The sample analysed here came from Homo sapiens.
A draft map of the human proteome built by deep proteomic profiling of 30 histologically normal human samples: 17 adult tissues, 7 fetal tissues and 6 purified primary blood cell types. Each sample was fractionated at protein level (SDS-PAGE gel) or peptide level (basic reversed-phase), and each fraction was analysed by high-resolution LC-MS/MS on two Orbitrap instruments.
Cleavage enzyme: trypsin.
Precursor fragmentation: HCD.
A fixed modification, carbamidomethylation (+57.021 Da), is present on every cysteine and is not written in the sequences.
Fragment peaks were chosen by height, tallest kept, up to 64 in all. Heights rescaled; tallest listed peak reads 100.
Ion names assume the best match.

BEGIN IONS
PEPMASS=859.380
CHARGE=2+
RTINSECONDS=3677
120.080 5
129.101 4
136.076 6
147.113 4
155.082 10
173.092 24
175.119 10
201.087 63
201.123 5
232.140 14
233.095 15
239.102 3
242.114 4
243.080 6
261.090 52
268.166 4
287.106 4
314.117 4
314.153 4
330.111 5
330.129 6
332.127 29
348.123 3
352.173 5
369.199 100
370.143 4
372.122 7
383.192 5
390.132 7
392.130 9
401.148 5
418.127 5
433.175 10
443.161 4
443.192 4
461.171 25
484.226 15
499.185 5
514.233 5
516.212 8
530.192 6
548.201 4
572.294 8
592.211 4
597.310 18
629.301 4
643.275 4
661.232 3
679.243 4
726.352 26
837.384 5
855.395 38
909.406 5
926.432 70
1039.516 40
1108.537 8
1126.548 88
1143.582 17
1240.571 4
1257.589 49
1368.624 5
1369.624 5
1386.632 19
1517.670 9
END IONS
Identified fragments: y(1) +R = 175.119 | y(2) +G = 232.140 | y(3) +H = 369.199 | y(4) +N[+0.9840] = 484.226 | y(5) +L = 597.310 | y(6) +E = 726.352 | y(7) +E = 855.395 | y(8) +A = 926.432 | y(9) +L = 1039.516 | y(10) +S = 1126.548 | y(11) +M = 1257.589 | y(11)^2 = 629.301 | y(12) +E = 1386.632 | y(13) +M = 1517.670 | b(2) +AE = 201.087 | b(3) +M = 332.127 | b(4) +E = 461.171 | b(5) +M = 592.211 | b(6) +S = 679.243 | y(3)-17 = 352.173 | y(7)-18 = 837.384 | y(8)-17 = 909.406 | y(10)-18 = 1108.537 | y(11)-17 = 1240.571 | y(12)-18 = 1368.624 | b(3)-18 = 314.117 | b(4)-18 = 443.161 | b(6)-18 = 661.232 | a(2) = 173.092 | a(4) = 433.175 | internal SL = 201.123 | internal EM-28 = 233.095 | internal EM-18 = 243.080 | internal EM = 261.090 | internal EMS-18 = 330.111 | internal AEE = 330.129 | internal EMS = 348.123 | internal EME-18 = 372.122 | internal EME = 390.132 | internal MEM = 392.130 | y(12)-18 M+1 = 1369.624
Peptide call: AEMEMSLAEELN[+0.9840]HGR (confidence 99%)
Mods: deamidation on N12
Calculated monoisotopic mass: 1716.7447 Da
Intensity explained: 86%
Backbone bonds with an ion: 13 of 14
Source protein: Fetal and adult testis-expressed transcript protein (FATE1, Q969F0)
Location: 10-24